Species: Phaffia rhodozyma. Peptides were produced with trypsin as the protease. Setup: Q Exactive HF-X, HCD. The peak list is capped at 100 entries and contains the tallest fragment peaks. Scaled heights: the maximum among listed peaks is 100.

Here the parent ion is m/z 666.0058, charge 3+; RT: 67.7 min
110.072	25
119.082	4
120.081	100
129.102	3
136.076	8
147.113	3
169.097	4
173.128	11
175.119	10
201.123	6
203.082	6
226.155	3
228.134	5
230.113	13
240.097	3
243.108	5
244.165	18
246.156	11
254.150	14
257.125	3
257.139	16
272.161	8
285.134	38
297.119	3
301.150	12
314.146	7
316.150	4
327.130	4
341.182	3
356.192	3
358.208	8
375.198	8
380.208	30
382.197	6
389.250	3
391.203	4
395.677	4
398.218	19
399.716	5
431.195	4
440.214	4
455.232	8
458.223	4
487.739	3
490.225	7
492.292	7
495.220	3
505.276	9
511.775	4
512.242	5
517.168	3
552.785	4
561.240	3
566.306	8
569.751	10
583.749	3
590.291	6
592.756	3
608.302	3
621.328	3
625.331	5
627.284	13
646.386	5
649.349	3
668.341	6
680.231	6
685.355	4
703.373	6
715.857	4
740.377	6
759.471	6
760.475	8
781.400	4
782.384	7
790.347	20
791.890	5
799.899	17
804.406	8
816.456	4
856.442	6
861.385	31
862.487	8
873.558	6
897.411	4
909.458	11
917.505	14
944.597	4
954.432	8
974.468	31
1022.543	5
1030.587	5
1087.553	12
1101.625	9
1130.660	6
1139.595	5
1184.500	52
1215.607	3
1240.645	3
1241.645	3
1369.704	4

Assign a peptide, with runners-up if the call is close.
HFIPATNQLLAYHDEAR
Estimated confidence: secure
Other possibilities: none

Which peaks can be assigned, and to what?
{"y1": 175.119, "y2": 246.156, "y3": 375.198, "y4": 490.225, "y5": 627.284, "y5²⁺": 314.146, "y6": 790.347, "y6²⁺": 395.677, "y7": 861.385, "y7²⁺": 431.195, "y8": 974.468, "y8²⁺": 487.739, "y9": 1087.553, "y10": 1215.607, "y12²⁺": 715.857, "y14²⁺": 799.899, "y15²⁺": 856.442, "b2": 285.134, "b3": 398.218, "b5": 566.306, "b7": 781.400, "b7²⁺": 391.203, "b8": 909.458, "b8²⁺": 455.232, "b9": 1022.543, "b9²⁺": 511.775, "b3-H2O": 380.208, "b6-H2O": 649.349, "b7-H2O²⁺": 382.197, "a2": 257.139, "PA internal": 169.097, "NQ internal": 243.108, "NQL internal": 356.192, "PATNQL internal": 625.331, "immonium H": 110.072, "immonium F": 120.081, "immonium Y": 136.076}

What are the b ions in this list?
b2, b3, b5, b7, b8 and b9.

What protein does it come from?
Puf family RNA-binding protein (A0A0F7SER2), residues 465 to 481.